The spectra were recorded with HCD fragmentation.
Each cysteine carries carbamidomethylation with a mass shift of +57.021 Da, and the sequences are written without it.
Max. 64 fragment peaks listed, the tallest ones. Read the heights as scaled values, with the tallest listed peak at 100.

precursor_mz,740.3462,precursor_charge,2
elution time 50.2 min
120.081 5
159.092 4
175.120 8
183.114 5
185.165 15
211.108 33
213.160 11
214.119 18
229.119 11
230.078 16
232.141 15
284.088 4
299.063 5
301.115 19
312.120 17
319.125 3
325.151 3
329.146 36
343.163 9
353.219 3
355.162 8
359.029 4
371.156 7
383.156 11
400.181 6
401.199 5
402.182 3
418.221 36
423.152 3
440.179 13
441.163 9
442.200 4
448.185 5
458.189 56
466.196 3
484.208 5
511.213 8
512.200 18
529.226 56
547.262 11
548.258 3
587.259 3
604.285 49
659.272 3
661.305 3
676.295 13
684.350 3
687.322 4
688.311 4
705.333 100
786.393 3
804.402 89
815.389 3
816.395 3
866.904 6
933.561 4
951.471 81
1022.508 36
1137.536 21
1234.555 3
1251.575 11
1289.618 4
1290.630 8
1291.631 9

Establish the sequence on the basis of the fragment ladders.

A precursor at m/z 740.3462 with charge 2+ means a neutral mass of 1478.678 Da.

Start at 19.018 (water plus a proton) and follow the y series from the C-terminus:
y1 175.120: +156.102 = R
y2 232.141: +57.021 = G
y3 418.221: +186.080 = W
y4 547.262: +129.041 = E
y5 604.285: +57.023 = G
y6 705.333: +101.048 = T
y7 804.402: +99.069 = V
y8 951.471: +147.069 = F
y9 1022.508: +71.037 = A
y10 1137.536: +115.028 = D
y11 1251.575: +114.039 = N
Final y -> MH+: 228.11 = a gap (could be D + L/I, or E + V, or M + P, in either order)

b ladder, read from the N-terminal end, beginning with a proton (1.007):
b2 229.119: +228.112 = a gap (could be D + L/I, or E + V, or M + P, in either order)
b3 343.163: +114.044 = N
b4 458.189: +115.026 = D
b5 529.226: +71.037 = A
b6 676.295: +147.069 = F

These steps get as far as [228.112 Da]NDAFVTGEWGR, leaving the gaps open.

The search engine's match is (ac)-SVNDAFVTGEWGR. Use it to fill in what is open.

(ac)-SV accounts for the 228.112 gap (calc. 228.111).
The whole peptide comes to 1478.679 Da, against 1478.678 measured.

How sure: 99%
Assignments:
- 120.08: imm. F
- 159.09: imm. W
- 175.12: y_1
- 211.11: b_2-H2O
- 214.12: VN internal
- 229.12: b_2
- 230.08: ND internal
- 232.14: y_2
- 301.12: NDA internal
- 325.15: b_3-H2O
- 329.15: VND internal
- 343.16: b_3
- 400.18: VNDA internal
- 418.22: y_3
- 440.18: b_4-H2O
- 441.16: b_4-NH3
- 448.19: NDAF internal
- 458.19: b_4
- 511.21: b_5-H2O
- 512.20: b_5-NH3
- 529.23: b_5
- 547.26: y_4
- 587.26: y_5-NH3
- 604.29: y_5
- 659.27: b_6-NH3
- 676.30: b_6
- 687.32: y_6-H2O
- 688.31: y_6-NH3
- 705.33: y_6
- 786.39: y_7-H2O
- 804.40: y_7
- 951.47: y_8
- 1022.51: y_9
- 1137.54: y_10
- 1234.56: y_11-NH3
- 1251.58: y_11